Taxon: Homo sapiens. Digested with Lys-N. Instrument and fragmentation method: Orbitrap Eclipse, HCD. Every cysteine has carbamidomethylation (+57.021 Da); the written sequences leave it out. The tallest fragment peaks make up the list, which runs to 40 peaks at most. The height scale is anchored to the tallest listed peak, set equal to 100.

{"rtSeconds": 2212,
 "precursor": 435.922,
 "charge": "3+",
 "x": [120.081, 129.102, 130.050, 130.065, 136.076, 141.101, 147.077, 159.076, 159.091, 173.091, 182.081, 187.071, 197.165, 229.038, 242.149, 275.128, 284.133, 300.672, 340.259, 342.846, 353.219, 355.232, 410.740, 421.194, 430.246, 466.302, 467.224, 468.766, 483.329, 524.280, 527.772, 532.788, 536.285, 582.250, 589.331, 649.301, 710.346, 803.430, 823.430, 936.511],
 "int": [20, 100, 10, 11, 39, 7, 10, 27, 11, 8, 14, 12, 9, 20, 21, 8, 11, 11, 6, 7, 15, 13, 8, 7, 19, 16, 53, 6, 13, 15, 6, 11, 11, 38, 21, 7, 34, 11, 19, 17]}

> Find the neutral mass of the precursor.
1304.744 Da, calculated as (m/z − 1.00728) × 3.

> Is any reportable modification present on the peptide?
Negative.

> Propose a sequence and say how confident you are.
KLQLIKDYRE [0.99]

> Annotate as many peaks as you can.
467.22: y3
582.25: y4
710.35: y5
823.43: y6
936.51: y7
468.77: y7 2+
532.79: y8 2+
589.33: y9 2+
483.33: b4
130.05: y1-H2O
524.28: y8-NH3 2+
353.22: b3-NH3
466.30: b4-NH3
430.25: precursor-NH3 3+
242.15: int LQ
355.23: int LQL
136.08: imm Y

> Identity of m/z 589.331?
m/z 589.331: y9 2+, the last 9 residues (LQLIKDYRE), charge 2+.

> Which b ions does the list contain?
b4.

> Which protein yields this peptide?
14-3-3 protein theta (YWHAQ, P27348), residues 75 to 84.